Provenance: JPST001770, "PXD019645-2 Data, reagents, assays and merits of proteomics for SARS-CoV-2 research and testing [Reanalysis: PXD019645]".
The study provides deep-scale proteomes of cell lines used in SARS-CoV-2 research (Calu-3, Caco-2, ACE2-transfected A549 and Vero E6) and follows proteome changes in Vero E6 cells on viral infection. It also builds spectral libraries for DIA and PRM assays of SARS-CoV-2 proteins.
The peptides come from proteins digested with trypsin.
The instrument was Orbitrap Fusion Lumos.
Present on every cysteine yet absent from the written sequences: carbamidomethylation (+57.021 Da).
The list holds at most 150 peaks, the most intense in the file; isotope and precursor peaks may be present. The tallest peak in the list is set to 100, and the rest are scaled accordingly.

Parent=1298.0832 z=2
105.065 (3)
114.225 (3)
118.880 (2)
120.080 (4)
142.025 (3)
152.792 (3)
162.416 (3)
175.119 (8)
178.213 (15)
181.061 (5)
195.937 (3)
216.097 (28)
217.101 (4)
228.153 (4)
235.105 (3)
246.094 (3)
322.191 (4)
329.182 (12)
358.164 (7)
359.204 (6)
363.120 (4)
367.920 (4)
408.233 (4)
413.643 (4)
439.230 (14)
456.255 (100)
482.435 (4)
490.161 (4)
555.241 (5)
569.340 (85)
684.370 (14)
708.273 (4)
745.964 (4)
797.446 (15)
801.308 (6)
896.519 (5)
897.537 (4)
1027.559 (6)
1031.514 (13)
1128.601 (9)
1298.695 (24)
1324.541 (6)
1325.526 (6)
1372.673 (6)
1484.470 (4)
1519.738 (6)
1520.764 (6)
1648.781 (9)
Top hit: SQLEDMNEEFEDTMVIDLPPSR - confident
Mods: none
Chemical formula: C109H171N27O42S2
Monoisotopic mass: 2594.1516 Da
Bonds covered: 14 of 21
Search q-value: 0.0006
Order not fixed by the main ion series: S1-Q2, E4-E8, E11-D12, P20-S21
Peaks accounted for:
456.255,y4
569.340,y5
216.097,b2
797.446,y7
684.370,y6
439.230,y4-NH3
329.182,b3
1128.601,y10
1648.781,y14
175.119,y1
1519.738,y13
801.308,b7-NH3
1372.673,y12
1027.559,y9
359.204,y3
555.241,b5-H2O
896.519,y8
490.161,int. EDMN
217.101,b2 M+1
120.080,Imm-F